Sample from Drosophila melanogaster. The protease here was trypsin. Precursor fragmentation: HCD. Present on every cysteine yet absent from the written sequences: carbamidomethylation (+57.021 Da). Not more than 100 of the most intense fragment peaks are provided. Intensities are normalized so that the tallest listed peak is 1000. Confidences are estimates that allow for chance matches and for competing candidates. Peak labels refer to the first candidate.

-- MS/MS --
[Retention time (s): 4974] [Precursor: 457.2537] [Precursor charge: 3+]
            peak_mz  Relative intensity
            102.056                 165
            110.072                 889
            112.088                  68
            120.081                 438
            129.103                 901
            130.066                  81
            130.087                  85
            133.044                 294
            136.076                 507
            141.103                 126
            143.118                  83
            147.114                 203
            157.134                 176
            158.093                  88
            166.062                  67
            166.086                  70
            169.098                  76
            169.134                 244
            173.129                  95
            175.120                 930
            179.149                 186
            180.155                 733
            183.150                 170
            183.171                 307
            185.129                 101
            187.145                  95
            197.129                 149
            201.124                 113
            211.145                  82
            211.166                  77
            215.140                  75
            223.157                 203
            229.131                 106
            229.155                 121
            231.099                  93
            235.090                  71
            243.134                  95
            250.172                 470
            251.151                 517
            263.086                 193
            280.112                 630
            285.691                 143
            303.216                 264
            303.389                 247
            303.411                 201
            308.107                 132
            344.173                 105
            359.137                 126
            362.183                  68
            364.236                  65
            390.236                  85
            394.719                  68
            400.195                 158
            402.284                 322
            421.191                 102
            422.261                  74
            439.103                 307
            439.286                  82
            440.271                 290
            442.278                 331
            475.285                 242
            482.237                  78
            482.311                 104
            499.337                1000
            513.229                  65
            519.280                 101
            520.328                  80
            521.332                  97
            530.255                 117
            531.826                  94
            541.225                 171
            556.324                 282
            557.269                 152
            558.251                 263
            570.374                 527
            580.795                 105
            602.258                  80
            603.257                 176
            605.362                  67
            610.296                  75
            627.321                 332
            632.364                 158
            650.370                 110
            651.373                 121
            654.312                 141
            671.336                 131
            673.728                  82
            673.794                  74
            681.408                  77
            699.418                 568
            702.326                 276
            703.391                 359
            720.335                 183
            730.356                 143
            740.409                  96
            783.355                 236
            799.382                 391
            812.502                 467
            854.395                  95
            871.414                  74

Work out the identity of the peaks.
175.120 → y1
303.216 → y2
402.284 → y3
499.337 → y4
250.172 → y4^2
570.374 → y5
285.691 → y5^2
699.418 → y6
812.502 → y7
475.285 → y8^2
531.826 → y9^2
605.362 → y10^2
308.107 → b2
421.191 → b3
558.251 → b4
671.336 → b5
871.414 → b7
158.093 → y1-17
482.311 → y4-17
681.408 → y6-18
133.044 → a1
280.112 → a2
530.255 → a4
364.236 → internal LHL
102.056 → immonium E
110.072 → immonium H
112.088 → immonium R-17
120.081 → immonium F

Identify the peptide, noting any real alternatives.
{"CFLHLEAPVKR": 0.99}
Likely also present: QRINDLIESGVK [z=3] - y1 147.114, y4 390.236, y5 519.280, b5 627.321, y6 632.364, b6 740.409